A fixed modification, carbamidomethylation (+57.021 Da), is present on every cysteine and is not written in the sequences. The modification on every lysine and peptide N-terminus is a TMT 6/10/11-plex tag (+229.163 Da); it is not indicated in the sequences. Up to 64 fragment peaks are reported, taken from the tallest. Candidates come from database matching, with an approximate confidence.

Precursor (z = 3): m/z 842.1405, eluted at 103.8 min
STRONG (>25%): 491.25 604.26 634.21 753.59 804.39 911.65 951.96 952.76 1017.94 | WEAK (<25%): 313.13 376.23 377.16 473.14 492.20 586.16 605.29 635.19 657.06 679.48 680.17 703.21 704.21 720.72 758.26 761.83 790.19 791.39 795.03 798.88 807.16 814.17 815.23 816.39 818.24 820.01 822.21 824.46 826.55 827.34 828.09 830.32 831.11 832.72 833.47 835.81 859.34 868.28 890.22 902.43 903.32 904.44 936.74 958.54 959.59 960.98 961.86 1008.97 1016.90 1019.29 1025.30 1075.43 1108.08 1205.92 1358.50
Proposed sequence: YQIPLSADQLFTQSVLDK - confident, 99%
Mods: only the fixed ones
Theoretical neutral mass: 2523.3990 Da
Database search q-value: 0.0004
Organism: Mus musculus
Precursor neutral mass: 2523.400 Da
Residues the ladder does not order: Y1-I3, P4-A7, D8-L10
Peaks accounted for:
| m/z | ion |
|---|---|
| 376.23 | y1 |
| 491.25 | y2 |
| 604.26 | y3 |
| 703.21 | y4 |
| 790.19 | y5 |
| 1019.29 | y7 |
| 761.83 | y11^2+ |
| 634.21 | b3 |
| 1358.50 | b10 |
| 680.17 | b10^2+ |
| 753.59 | b11^2+ |
| 804.39 | b12^2+ |
| 868.28 | b13^2+ |
| 911.65 | b14^2+ |
| 960.98 | b15^2+ |
| 1017.94 | b16^2+ |
| 1075.43 | b17^2+ |
| 473.14 | y2-H2O |
| 586.16 | y3-H2O |
| 795.03 | b12-H2O^2+ |
| 902.43 | b14-H2O^2+ |
| 951.96 | b15-H2O^2+ |
| 816.39 | a5 |
| 377.16 | y1 13C |
| 492.20 | y2 13C |
| 605.29 | y3 13C |
| 635.19 | b3 13C |
| 791.39 | y5 13C |

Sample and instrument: Material from Mus musculus was analysed. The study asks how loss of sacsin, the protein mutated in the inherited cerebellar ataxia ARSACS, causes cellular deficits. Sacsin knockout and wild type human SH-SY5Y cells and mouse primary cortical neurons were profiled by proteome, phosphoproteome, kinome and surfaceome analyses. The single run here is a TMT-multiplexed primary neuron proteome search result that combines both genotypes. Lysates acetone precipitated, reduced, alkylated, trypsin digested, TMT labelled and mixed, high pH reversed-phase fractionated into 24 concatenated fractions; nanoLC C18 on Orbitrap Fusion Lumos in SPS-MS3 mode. enzyme=trypsin. The fragmentation method was CID. The fragment scans are low resolution (about ±0.5 m/z).